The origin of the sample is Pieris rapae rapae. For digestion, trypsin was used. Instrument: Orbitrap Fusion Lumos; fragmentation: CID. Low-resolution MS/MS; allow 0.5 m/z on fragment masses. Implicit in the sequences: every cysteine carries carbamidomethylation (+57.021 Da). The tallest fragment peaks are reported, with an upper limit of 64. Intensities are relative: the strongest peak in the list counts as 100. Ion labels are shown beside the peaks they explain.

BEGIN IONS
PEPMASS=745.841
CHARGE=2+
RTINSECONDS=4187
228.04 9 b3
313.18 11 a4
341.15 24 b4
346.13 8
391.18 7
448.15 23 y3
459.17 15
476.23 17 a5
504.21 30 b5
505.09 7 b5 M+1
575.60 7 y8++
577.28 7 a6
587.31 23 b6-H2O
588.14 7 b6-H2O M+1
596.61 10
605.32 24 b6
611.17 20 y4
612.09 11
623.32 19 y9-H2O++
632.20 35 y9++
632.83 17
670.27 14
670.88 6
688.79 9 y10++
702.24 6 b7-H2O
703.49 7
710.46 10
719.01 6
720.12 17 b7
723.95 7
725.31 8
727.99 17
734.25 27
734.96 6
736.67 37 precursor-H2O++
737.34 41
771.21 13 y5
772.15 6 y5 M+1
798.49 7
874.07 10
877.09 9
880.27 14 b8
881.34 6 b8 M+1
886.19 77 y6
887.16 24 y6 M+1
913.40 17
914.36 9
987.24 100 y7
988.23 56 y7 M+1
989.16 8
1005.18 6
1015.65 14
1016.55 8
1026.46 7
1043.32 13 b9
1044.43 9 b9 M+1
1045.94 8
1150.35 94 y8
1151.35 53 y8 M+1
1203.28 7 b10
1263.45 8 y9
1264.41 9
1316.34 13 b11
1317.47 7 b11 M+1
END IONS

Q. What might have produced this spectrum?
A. GGILYTDCYCLR
P(correct): 0.99
Could also be: none found

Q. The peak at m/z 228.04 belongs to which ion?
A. What appears at m/z 228.04 is b3, namely the first 3 residues (GGI), charge 1+.